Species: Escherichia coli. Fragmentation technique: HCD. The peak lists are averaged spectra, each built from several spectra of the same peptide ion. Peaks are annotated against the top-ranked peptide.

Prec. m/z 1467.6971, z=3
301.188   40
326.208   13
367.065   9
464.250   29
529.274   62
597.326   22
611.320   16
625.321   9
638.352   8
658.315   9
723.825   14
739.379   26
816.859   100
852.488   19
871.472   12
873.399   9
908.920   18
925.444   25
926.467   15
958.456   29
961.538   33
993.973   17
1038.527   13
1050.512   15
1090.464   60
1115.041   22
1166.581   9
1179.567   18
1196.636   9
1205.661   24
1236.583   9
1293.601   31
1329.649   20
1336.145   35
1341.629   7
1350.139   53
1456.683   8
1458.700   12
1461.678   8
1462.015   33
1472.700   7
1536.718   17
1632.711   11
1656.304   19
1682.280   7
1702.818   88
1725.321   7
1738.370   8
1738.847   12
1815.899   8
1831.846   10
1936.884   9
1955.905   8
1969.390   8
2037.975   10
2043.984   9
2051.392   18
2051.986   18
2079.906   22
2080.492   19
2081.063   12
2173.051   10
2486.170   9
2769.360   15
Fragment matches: 301.188 -> y3 +GPK, 464.250 -> y4 +Y, 611.320 -> y5 +F, 739.379 -> y7 +GA, 925.444 -> y9 +GE, 1038.527 -> y10 +L, 1166.581 -> y11 +Q, 1329.649 -> y12 +Y, 1458.700 -> y13 +E, 1702.818 -> y15 +PF, 1815.899 -> y16 +I, 2043.984 -> y18 +NN, 2173.051 -> y19 +E, 2486.170 -> y22 +ALE, 2769.360 -> y25 +LAV, 1656.304 -> y30(2+), 529.274 -> b5, 658.315 -> b6 +E, 1090.464 -> b9 +MWD, 723.825 -> b12(2+) +RAE, 1632.711 -> b14 +AD, 816.859 -> b14(2+), 873.399 -> b15(2+) +L, 908.920 -> b16(2+) +A, 958.456 -> b17(2+) +V, 993.973 -> b18(2+) +A, 1050.512 -> b19(2+) +L, 1115.041 -> b20(2+) +E, 1179.567 -> b21(2+) +E, 1236.583 -> b22(2+) +N, 1293.601 -> b23(2+) +N, 1350.139 -> b24(2+) +I, 1536.718 -> b27(2+) +PFE, 1682.280 -> b29(2+) +YQ, 1738.847 -> b30(2+) +L, 1831.846 -> b32(2+) +GE, 1341.629 -> b24-NH3(2+), 1461.678 -> p-H2O(3+), 1462.015 -> p-NH3(3+)
Possible identities:
  RIGSDEMWDRAEADLAVALEENNIPFEYQLGEGAFYGPK (prob. 99%)
Modifications: none
Calculated monoisotopic mass: 4400.0696 Da
Protein match: Threonine--tRNA ligase (thrS, P0A8M3)
Protein positions: 427-465
Residues the ladder does not order: R1-D5, M7-D9, R10-E12, A13-D14, P25-F26, G31-E32, G33-A34, G37-K39